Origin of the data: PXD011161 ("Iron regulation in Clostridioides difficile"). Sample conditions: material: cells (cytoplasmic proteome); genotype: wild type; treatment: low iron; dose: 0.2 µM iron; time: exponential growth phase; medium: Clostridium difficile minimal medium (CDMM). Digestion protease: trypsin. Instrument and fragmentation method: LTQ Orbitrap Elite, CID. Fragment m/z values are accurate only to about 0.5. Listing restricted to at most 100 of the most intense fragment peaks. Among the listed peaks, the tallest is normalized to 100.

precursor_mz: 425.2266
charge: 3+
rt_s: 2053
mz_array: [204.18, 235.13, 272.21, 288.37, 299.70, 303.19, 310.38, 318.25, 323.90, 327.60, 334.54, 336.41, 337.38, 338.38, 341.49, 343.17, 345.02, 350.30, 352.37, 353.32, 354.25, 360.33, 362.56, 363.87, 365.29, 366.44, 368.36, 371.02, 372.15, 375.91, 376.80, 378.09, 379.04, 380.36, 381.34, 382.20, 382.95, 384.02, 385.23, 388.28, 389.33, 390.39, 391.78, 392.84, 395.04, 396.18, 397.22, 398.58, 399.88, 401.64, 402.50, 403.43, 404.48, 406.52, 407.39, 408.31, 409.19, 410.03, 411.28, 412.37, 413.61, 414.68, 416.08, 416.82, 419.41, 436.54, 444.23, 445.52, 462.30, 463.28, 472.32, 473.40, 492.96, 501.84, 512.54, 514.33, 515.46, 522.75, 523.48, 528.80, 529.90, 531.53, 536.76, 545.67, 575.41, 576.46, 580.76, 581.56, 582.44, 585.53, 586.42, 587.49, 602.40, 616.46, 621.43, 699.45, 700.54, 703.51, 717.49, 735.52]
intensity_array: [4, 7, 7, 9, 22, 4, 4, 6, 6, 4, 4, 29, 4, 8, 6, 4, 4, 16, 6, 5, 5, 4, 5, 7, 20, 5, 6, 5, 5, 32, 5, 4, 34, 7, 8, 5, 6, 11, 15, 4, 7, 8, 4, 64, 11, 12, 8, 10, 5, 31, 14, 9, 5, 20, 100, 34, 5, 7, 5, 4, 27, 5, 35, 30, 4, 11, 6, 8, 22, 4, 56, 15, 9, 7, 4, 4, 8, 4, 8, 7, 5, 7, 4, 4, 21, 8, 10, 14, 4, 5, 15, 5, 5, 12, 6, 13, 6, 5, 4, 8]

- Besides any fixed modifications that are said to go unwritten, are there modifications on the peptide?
  None.

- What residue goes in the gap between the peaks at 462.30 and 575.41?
  The gap comes to 113.11. The residue that fits is leucine or isoleucine (L/I), residue mass 113.08.

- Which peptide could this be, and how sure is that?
  LDKDNIIEEGK (95%)

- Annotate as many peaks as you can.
  204.18 y2, 462.30 y4, 575.41 y5, 288.37 y5++, 401.64 y7++, 523.48 y9++, 580.76 y10++, 472.32 b4, 586.42 b5, 699.45 b6, 350.30 b6++, 463.28 y4 13C, 473.40 b4 13C, 576.46 y5 13C, 587.49 b5 13C, 700.54 b6 13C

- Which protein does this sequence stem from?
  Pyruvate carboxylase (pycA, A0AAX3H520), residues 891 to 901 (other genes whose proteins hold it: 1).

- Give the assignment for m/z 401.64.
  It is y7++ at m/z 401.64: the last 7 residues (NIIEEGK), charge 2+.